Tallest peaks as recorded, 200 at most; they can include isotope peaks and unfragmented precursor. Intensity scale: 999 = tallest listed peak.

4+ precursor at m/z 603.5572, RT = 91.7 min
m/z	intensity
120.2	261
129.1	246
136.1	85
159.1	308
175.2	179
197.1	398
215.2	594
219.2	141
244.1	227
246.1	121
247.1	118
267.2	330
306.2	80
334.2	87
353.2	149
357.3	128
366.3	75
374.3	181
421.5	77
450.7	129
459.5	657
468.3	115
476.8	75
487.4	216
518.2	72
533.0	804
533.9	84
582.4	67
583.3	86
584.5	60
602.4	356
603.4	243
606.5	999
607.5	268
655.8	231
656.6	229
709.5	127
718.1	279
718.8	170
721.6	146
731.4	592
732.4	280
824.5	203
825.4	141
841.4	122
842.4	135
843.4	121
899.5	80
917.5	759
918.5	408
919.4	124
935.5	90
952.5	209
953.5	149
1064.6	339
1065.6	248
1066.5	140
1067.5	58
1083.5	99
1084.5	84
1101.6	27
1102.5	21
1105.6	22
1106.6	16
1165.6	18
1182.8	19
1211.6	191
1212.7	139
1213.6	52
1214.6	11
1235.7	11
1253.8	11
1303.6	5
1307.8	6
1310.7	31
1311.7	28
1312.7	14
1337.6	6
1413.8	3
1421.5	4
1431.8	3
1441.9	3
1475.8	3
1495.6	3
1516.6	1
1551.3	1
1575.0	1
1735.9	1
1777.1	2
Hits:
#1 EIQDKLDQMVFFWEDIKAR, confident
Elemental formula: C110H167N27O32S; Monoisotopic mass: 2410.1991 Da; Precursor error: +0.2 ppm; Cleavages seen: 11 of 18; Taxon: Mus musculus; Stretches of unproven order: E1-D7, E14-D15
Assigned peaks:
  175.2 y1+
  246.1 y2+
  374.3 y3+
  487.4 y4+
  731.4 y6+
  366.3 y6++
  917.5 y7+
  459.5 y7++
  1064.6 y8+
  533.0 y8++
  1211.6 y9+
  606.5 y9++
  1310.7 y10+
  655.8 y10++
  721.6 y11++
  842.4 b7+
  1101.6 b9+
  353.2 b3-H2O+
  468.3 b4-H2O+
  709.5 b6-H2O+
  824.5 b7-H2O+
  952.5 b8-H2O+
  476.8 b8-H2O++
  215.2 a2+
  357.3 y3-NH3+ or y6-H2O++
  899.5 y14++ or y7-H2O+
  1083.5 b17++ or b9-H2O+
  120.2 imm(F)
  159.1 imm(W)
  732.4 y6+ isotope
  918.5 y7+ isotope
  1065.6 y8+ isotope
  1102.5 b9+ isotope
  1212.7 y9+ isotope
  1311.7 y10+ isotope

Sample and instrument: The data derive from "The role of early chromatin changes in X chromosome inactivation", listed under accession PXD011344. Sample organism: Mus musculus. Sample conditions: strain: TX1072 female embryonic stem cell line or derived clone; material: embryonic stem cell nuclear extract; extract: anti-FLAG immunoprecipitation, on-bead digest. Digestion of the proteins employed trypsin. Acquisition: HCD on Orbitrap Fusion. Low-resolution MS/MS; allow 0.5 m/z on fragment masses.